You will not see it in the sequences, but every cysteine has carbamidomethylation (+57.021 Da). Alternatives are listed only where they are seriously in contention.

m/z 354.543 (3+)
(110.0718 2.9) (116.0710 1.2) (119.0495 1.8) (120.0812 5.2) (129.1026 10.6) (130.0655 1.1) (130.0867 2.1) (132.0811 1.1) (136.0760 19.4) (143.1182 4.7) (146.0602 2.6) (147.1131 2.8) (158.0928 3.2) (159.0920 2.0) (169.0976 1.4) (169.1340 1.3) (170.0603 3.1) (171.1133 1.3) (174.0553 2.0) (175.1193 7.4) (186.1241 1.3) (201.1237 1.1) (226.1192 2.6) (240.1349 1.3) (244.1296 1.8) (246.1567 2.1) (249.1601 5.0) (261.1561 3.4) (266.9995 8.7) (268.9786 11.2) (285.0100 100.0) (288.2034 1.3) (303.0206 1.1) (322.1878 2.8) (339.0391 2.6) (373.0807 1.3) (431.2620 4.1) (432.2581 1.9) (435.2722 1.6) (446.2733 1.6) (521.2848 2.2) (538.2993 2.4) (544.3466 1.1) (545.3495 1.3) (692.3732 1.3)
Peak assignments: 175.1193 is y1 +R | 322.1878 is y2 +F | 435.2722 is y3 +L | 692.3732 is y5 +QE | 158.0928 is y1-NH3 | 120.0812 is imm(F)
Candidates: {"LKQQELFR": "probable, 90%"}
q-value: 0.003
Taxon: Mus musculus
Precursor neutral mass: 1060.607 Da
Residues whose order the peaks leave open: L1-Q3, Q4-E5

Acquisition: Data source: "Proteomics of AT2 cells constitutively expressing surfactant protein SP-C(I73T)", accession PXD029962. The sample under study is from Mus musculus. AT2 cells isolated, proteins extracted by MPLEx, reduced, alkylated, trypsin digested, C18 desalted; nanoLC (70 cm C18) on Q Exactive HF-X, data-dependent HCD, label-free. Sample details: strain: C57BL/6J; material: isolated lung alveolar type 2 cells; genotype: wild type (WT/CreERT). The digestion used trypsin. Precursors were fragmented using HCD.